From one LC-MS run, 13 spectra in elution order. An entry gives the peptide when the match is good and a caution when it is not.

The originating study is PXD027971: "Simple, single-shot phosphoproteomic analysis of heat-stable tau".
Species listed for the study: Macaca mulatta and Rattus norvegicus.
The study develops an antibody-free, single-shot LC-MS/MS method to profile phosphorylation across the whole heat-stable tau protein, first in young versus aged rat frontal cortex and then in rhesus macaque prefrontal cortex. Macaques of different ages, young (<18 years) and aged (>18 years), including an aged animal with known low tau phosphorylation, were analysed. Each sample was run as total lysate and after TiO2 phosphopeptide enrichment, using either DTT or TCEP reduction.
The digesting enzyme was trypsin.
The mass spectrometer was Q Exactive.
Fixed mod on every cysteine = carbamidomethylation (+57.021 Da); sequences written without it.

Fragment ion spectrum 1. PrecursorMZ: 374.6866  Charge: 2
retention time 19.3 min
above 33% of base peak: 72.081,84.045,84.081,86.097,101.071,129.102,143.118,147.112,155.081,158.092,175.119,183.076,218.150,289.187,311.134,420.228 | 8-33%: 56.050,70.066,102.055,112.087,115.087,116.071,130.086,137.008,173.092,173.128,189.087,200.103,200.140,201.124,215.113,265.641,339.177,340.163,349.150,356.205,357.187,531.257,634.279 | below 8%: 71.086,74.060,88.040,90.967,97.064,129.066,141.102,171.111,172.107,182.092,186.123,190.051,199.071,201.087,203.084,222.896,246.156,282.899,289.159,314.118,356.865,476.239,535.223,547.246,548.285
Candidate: EAQMAAK
Conf.: very likely
Mods: none
Elemental formula: C30H53N9O11S
Cleavages seen: 5 of 6
Fragment matches: 84.05 -> imm. E-H2O, 84.08 -> imm. K-NH3, 101.07 -> imm. Q, 102.06 -> a1, 129.10 -> y1-H2O, 130.09 -> y1-NH3, 147.11 -> y1, 173.09 -> a2, 183.08 -> b2-H2O, 200.14 -> y2-H2O, 201.09 -> b2, 201.12 -> y2-NH3, 218.15 -> y2, 289.19 -> y3, 311.13 -> b3-H2O, 420.23 -> y4, 531.26 -> y5-NH3, 548.29 -> y5

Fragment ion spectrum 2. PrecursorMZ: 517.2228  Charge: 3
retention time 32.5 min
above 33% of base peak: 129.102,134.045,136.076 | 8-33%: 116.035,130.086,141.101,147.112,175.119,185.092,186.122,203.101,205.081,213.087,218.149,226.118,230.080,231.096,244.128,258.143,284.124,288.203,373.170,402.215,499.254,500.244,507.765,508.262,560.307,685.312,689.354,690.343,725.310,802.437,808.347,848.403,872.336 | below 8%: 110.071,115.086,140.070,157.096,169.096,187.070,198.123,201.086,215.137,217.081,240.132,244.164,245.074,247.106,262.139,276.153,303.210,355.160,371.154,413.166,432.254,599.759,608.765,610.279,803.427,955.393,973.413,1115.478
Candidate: not identified

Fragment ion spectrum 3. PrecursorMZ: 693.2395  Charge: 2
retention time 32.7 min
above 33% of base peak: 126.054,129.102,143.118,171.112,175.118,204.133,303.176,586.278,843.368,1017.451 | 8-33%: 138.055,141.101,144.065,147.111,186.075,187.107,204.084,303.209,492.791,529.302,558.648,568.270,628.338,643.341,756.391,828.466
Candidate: no confident match

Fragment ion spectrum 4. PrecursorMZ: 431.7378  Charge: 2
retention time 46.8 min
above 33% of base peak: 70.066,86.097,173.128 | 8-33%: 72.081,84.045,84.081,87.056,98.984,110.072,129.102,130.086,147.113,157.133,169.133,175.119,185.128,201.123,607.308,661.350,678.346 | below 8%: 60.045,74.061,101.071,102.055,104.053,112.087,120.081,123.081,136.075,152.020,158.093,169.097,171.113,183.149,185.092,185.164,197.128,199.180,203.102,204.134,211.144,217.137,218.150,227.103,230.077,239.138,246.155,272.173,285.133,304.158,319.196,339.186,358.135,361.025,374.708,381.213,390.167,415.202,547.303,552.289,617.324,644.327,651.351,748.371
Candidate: ALAPEYAK
Conf.: likely
Fragment matches: 70.07 -> imm. P, 84.05 -> imm. E-H2O, 84.08 -> imm. K-NH3, 86.10 -> imm. L/I, 102.06 -> imm. E, 129.10 -> y1-H2O, 130.09 -> y1-NH3, 136.08 -> imm. Y, 147.11 -> y1, 157.13 -> a2, 169.10 -> int AP, 185.13 -> b2, 201.12 -> y2-NH3, 218.15 -> y2, 227.10 -> int PE, 304.16 -> y5 2+, 381.21 -> y3, 390.17 -> int PEY, 607.31 -> y5, 678.35 -> y6

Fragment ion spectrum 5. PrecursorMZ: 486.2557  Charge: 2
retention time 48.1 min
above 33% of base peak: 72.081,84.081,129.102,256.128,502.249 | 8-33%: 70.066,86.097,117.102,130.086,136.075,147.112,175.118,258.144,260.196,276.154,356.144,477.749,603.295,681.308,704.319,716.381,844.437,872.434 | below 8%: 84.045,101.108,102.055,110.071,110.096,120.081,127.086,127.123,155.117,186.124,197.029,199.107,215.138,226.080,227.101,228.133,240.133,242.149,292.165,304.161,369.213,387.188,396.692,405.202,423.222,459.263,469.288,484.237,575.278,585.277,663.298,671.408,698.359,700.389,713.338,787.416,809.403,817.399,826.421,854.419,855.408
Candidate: ISAPTPEEK
Conf.: very likely
Mods: none
Elemental formula: C42H70N10O16
Cleavages seen: 4 of 8
Fragment matches: 70.07 -> imm. P, 84.05 -> imm. E-H2O, 84.08 -> imm. K-NH3, 86.10 -> imm. L/I, 101.11 -> imm. K, 102.06 -> imm. E, 129.10 -> y1-H2O, 130.09 -> y1-NH3, 147.11 -> y1, 256.13 -> int SAP, 258.14 -> y2-H2O, 276.15 -> y2, 356.14 -> int PEE, 369.21 -> b4, 387.19 -> y3-H2O, 484.24 -> y4-H2O, 502.25 -> y4, 603.30 -> y5

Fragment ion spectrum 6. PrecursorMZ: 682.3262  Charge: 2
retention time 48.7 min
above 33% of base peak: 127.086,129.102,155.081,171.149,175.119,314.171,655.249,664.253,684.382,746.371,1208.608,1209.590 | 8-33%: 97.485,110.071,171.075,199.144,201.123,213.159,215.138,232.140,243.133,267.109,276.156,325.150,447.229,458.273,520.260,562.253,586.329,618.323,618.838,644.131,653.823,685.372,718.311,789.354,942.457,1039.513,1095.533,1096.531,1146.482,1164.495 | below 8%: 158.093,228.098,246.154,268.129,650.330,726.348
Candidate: none found

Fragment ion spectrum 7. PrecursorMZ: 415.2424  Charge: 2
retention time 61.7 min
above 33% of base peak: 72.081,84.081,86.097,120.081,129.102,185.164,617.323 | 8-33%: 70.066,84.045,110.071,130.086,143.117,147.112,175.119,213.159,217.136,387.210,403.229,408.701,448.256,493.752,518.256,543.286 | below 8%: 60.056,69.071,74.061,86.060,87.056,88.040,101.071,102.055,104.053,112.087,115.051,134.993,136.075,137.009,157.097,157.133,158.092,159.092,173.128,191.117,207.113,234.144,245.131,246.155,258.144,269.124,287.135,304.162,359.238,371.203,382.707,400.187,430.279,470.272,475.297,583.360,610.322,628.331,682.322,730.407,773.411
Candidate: VLVDVER
Conf.: very likely
Mods: none
Elemental formula: C36H64N10O12
Cleavages seen: 6 of 6
Fragment matches: 72.08 -> imm. V, 84.05 -> imm. E-H2O, 86.10 -> imm. L/I, 88.04 -> imm. D, 102.06 -> imm. E, 112.09 -> imm. R-NH3, 158.09 -> y1-NH3, 175.12 -> y1, 185.16 -> a2, 213.16 -> b2, 287.14 -> y2-NH3, 304.16 -> y2, 403.23 -> y3, 518.26 -> y4, 617.32 -> y5, 730.41 -> y6

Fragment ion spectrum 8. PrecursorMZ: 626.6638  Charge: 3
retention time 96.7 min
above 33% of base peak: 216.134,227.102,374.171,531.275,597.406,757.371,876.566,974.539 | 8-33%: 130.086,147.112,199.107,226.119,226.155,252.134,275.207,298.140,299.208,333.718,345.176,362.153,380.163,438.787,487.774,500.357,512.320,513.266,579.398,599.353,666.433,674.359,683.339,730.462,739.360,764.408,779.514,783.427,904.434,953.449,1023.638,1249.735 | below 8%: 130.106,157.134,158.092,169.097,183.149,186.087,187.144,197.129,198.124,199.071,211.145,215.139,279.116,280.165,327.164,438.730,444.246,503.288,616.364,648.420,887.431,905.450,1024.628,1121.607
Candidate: unidentified

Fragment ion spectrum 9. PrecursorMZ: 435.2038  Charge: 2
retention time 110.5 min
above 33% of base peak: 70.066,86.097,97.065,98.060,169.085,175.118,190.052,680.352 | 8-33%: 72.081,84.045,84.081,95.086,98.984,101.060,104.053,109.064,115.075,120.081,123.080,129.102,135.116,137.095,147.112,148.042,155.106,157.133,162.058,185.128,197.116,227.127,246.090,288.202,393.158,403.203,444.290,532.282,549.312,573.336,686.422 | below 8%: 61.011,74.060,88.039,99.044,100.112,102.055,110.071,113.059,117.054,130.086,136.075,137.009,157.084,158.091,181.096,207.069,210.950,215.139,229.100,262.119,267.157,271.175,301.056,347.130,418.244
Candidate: unknown

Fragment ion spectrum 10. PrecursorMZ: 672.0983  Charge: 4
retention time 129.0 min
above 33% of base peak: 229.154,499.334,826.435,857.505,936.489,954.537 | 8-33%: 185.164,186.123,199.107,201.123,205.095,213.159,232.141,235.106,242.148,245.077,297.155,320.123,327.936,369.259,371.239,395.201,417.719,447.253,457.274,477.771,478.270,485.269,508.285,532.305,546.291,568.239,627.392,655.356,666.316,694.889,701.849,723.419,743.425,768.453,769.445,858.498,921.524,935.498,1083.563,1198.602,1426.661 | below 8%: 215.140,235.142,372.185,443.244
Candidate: no peptide assigned

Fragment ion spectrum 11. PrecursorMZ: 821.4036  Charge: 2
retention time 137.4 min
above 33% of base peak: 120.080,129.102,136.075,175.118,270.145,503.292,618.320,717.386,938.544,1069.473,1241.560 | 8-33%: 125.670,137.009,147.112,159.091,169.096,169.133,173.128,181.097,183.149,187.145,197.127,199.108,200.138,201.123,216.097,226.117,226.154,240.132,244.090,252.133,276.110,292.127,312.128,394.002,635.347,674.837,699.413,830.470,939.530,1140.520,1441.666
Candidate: no peptide assigned

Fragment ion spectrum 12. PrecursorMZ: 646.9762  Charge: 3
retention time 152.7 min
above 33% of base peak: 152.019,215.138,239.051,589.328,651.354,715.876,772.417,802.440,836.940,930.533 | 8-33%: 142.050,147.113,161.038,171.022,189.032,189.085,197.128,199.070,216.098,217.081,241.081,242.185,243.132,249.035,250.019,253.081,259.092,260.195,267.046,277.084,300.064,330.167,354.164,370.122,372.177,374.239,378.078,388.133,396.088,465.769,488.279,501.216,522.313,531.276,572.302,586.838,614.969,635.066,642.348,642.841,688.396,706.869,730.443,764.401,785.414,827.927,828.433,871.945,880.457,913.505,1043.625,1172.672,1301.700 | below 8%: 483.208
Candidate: unknown

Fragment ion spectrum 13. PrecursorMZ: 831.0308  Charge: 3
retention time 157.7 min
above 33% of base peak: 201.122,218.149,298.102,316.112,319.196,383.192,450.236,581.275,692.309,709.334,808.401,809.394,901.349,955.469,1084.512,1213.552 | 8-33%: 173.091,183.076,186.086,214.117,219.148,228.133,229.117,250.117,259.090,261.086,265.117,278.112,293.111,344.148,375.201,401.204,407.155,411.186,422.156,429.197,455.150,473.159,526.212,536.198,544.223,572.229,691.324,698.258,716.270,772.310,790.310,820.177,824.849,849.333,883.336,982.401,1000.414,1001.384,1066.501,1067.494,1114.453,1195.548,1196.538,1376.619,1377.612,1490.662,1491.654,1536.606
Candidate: unidentified